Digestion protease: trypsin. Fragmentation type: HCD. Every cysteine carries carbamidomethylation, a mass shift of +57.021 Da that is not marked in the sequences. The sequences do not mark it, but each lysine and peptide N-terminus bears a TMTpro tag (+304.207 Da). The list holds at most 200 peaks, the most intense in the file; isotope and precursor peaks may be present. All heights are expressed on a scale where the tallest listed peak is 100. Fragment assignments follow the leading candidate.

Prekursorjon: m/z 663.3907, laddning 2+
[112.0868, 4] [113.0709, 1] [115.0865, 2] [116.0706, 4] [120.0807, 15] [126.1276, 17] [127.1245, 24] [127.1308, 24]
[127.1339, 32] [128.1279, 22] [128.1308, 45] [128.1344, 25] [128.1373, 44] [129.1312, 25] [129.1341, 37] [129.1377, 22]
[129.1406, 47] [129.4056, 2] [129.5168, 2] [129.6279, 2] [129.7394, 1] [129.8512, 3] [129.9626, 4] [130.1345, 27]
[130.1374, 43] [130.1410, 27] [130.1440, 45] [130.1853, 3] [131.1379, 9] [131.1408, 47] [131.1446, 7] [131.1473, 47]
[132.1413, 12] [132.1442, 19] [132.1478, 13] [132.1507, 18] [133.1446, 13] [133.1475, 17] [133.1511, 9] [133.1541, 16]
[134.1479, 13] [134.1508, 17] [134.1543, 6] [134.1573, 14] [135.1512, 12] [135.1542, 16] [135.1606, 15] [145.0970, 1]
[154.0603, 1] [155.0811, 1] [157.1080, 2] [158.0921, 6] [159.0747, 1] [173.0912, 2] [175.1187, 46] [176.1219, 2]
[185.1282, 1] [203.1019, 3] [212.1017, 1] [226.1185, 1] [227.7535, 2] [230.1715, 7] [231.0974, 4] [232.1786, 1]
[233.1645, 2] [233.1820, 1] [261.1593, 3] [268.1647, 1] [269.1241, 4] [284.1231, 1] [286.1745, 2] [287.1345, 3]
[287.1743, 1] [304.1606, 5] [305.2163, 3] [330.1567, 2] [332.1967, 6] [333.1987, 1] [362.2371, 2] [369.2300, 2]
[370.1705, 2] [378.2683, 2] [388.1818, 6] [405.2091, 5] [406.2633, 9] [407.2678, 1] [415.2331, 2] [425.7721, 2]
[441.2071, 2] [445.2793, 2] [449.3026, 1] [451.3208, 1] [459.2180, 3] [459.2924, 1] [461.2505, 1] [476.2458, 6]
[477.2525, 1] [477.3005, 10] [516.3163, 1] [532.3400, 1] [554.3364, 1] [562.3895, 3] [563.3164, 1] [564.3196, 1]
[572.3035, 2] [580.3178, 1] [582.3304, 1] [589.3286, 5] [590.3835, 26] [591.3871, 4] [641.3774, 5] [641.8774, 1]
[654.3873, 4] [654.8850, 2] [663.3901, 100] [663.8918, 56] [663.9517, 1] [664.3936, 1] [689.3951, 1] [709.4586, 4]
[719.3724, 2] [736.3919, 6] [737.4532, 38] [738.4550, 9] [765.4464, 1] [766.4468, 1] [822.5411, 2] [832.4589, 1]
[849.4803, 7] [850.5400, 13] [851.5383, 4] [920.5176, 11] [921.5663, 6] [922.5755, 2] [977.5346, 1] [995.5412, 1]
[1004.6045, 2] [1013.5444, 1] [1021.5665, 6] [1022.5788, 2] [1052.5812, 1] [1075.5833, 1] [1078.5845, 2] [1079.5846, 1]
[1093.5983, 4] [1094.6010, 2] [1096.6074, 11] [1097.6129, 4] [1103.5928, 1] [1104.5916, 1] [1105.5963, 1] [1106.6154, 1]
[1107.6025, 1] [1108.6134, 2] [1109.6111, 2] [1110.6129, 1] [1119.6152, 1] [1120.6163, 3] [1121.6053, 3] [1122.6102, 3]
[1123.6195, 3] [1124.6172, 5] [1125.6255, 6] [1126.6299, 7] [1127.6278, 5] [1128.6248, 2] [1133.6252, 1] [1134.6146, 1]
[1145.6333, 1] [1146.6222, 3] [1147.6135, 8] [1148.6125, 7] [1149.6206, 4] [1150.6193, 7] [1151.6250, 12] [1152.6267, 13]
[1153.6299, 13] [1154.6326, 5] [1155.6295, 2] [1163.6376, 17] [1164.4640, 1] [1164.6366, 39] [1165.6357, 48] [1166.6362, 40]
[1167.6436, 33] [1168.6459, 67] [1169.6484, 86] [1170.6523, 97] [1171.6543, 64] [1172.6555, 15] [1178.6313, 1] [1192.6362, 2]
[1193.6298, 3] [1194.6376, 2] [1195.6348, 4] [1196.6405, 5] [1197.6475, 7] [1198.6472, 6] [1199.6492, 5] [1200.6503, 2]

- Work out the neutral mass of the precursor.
  1324.767 Da, the result of (m/z minus 1.00728) times 2.

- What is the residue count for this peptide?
  9 residues in total.

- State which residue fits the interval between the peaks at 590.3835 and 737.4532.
  A residue mass of 147.0684, that of phenylalanine (F), matches the observed gap of 147.0697.

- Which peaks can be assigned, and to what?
  y1: 175.1187
y2: 304.1606
y3: 405.2091
y4: 476.2458
y5: 589.3286
y6: 736.3919
y7: 849.4803
y8: 920.5176
b1: 406.2633
b2: 477.3005
b3: 590.3835
b4: 737.4532
b5: 850.5400
b6: 921.5663
y1-H2O: 157.1080
y1-NH3: 158.0921
y2-NH3: 287.1345
y3-NH3: 388.1818
y4-NH3: 459.2180
y5-NH3: 572.3035
y6-NH3: 719.3724
y7-NH3: 832.4589
b2-H2O: 459.2924
b7-H2O: 1004.6045
a1: 378.2683
a2: 449.3026
a3: 562.3895
a4: 709.4586
a5: 822.5411
prec-H2O(2+): 654.3873
prec(2+): 663.3901
int(LAT-H2O): 268.1647
int(LAT): 286.1745
int(ALF): 332.1967
int(ALFL): 445.2793
Imm-R-NH3: 112.0868
Imm-F: 120.0807
tag ion: 305.2163
reporter: 126.1276
reporter: 127.1245
reporter: 127.1308
reporter: 127.1339
reporter: 128.1279
reporter: 128.1308
reporter: 128.1344
reporter: 128.1373
reporter: 129.1312
reporter: 129.1341
reporter: 129.1377
reporter: 129.1406
reporter: 130.1345
reporter: 130.1374
reporter: 130.1410
reporter: 130.1440
reporter: 131.1379
reporter: 131.1408
reporter: 131.1446
reporter: 131.1473
reporter: 132.1413
reporter: 132.1442
reporter: 132.1478
reporter: 132.1507
reporter: 133.1446
reporter: 133.1475
reporter: 133.1511
reporter: 133.1541
reporter: 134.1479
reporter: 134.1508
reporter: 134.1543
reporter: 134.1573
reporter: 135.1512
reporter: 135.1542
reporter: 135.1606
y1+i: 176.1219
int(ALF)+i: 333.1987
b1+i: 407.2678
y4+i: 477.2525
b3+i: 591.3871
prec-H2O(2+)+i: 654.8850
prec(2+)+i: 663.8918
prec(2+)+2i: 664.3936
b4+i: 738.4550
b5+i: 851.5383
b6+i: 922.5755

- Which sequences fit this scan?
  TALFLATER
Conf.: firm, 99%